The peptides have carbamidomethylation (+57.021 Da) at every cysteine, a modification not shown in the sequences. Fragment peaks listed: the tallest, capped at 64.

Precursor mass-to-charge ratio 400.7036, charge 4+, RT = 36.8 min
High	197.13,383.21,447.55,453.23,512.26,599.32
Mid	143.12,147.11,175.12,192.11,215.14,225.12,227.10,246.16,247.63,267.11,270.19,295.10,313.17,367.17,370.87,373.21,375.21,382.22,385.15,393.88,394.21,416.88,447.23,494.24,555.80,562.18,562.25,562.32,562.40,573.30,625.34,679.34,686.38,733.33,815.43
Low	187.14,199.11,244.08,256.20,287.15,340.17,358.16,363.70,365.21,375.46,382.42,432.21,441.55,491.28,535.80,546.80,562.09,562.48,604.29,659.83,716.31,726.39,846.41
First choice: ELCSERVTIEHAR (prob. 99%)
Modifications: only the fixed ones
Formula: C65H110N22O23S
Error: +1.1 ppm
Intensity explained: 51%
Cleavages seen: 10 of 12
From protein: Serine/arginine-rich splicing factor 5 (SRSF5, Q13243)
Protein positions: 61-73
Precursor neutral mass: 1598.785 Da
Order not fixed by the main ion series: E1-L2, R6-V7
Assignments: 175.12 = y1; 192.11 = y3++; 215.14 = a2; 225.12 = b2-H2O; 246.16 = y2; 247.63 = y4-H2O++; 267.11 = EH internal; 313.17 = y5++; 340.17 = y11++++; 363.70 = y6++; 365.21 = y3-H2O; 370.87 = y9+++; 383.21 = y3; 385.15 = b3-H2O; 453.23 = y11+++; 491.28 = y8++; 494.24 = y4-H2O; 512.26 = y4; 546.80 = y9-H2O++; 555.80 = y9++; 599.32 = y10++; 625.34 = y5; 679.34 = y11++; 726.39 = y6

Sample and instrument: The sample was taken from Homo sapiens. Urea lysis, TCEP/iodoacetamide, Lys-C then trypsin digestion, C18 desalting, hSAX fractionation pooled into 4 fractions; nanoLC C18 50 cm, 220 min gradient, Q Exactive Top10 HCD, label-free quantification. Experimental condition: strain: NB4; material: cells; medium: RPMI-1640; method: label-free nanoLC-MS/MS, Q Exactive, Top10 HCD. Proteolysis: trypsin. Fragment ions were generated by HCD.